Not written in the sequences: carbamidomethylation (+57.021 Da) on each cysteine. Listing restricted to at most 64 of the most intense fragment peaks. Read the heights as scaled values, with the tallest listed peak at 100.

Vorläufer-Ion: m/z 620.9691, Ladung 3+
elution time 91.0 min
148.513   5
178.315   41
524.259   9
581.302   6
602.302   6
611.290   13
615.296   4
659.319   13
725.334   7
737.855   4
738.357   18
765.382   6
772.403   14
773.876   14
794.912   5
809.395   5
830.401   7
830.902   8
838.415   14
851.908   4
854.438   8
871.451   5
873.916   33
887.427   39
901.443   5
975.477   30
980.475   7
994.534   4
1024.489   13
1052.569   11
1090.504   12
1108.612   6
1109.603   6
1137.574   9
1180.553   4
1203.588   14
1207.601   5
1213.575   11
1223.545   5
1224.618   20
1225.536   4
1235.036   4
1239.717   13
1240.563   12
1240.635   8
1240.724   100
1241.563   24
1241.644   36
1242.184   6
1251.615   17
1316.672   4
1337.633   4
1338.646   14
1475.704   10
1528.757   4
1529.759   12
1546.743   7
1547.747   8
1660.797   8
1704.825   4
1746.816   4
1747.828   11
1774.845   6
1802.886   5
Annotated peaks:
y8	854.438
z5	524.259
z6 +S	611.290
z7 +N	725.334
z8 +I	838.415
z9 +H	975.477
z10 +D	1090.504
z11 +L	1203.588
z11^2	602.302
z12 +L	1316.672
z14 +DP	1528.757
z15^2 +M	830.401
c6	659.319
c7 +L	772.403
c8 +D	887.427
c9 +H	1024.489
c10 +I	1137.574
c11 +N	1251.615
c12 +S	1338.646
c13 +H	1475.704
c13^2	738.357
c14 +A	1546.743
c14^2	773.876
c15^2 +A	809.395
c16 +E	1746.816
c16^2	873.916
z14+H	1529.759
z15+H	1660.797
z16+H	1774.845
c12-H	1337.633
parent-NH3^3	615.296
z15^2 isotope	830.902
c14 isotope	1547.747
Peptide call: ANMDPLLDHINSHAAEL
Estimated confidence: 99%
Formula: C79H125N23O27S; Precursor error: +1.0 ppm; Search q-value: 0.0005; Source protein: Epididymis-specific alpha-mannosidase (MAN2B2, Q9Y2E5); Protein positions: 300-316; Neutral mass: 1859.885 Da; Order not shown by the fragments: A1-N2, D4-P5

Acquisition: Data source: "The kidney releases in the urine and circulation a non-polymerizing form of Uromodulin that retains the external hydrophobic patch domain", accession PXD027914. Organism of origin: Homo sapiens. Conditions of this sample: method: Orbitrap Fusion Lumos, chymotrypsin digest, EThcD. The digestion used chymotrypsin. Fragmentation technique: EThcD.